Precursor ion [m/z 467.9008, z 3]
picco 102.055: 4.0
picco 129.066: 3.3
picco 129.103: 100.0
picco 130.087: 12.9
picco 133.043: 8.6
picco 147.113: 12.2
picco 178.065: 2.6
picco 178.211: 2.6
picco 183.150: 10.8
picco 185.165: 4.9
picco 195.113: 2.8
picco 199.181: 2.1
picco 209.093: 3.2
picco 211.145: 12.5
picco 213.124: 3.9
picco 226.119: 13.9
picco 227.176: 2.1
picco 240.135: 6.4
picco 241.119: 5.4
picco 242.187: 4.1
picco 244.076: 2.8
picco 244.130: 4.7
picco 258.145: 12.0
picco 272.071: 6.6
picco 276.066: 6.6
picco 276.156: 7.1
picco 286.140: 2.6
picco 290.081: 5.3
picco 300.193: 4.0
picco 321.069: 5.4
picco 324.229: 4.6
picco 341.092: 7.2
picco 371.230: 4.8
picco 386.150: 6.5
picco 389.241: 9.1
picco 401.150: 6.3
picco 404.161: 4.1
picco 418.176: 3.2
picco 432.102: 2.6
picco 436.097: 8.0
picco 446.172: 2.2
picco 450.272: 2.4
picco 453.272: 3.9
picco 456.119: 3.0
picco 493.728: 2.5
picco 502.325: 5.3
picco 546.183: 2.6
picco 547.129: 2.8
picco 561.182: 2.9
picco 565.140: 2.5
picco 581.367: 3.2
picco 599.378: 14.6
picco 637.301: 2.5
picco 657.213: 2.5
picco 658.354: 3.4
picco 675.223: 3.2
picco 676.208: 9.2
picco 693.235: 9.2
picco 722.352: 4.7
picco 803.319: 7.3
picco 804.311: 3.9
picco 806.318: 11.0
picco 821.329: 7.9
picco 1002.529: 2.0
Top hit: none found

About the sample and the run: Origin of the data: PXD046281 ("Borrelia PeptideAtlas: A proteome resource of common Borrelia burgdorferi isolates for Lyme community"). Organism: Borreliella burgdorferi. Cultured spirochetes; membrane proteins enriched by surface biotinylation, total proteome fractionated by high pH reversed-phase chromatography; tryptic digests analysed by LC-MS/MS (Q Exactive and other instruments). Conditions of this sample: run type: fraction series; strain: B31-5A4; extract: total proteome, high pH reversed-phase fractionation; fraction: fraction 12.